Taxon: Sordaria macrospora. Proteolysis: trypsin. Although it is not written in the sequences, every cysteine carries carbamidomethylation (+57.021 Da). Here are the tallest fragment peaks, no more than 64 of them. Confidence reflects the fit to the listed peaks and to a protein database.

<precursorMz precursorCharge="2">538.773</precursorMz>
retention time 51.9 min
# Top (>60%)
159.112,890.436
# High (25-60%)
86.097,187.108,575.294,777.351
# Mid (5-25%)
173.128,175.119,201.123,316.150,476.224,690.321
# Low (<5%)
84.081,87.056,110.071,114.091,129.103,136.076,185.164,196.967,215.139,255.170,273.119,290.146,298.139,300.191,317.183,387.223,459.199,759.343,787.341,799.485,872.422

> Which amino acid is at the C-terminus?
R, that is, arginine.

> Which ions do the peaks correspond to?
ion	m/z
y1	175.119
y2	290.146
y3	476.224
y4	575.294
y5	690.321
y6	777.351
y7	890.436
b2	187.108
b3	300.191
b4	387.223
y2-NH3	273.119
y3-NH3	459.199
y6-H2O	759.343
y7-H2O	872.422
a2	159.112
internal-LS-CO	173.128
internal-LS	201.123
internal-LSD-H2O	298.139
internal-LSD	316.150
immonium L/I	86.097

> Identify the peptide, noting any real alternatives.
SVLSDVWDR
Est. probability: 99%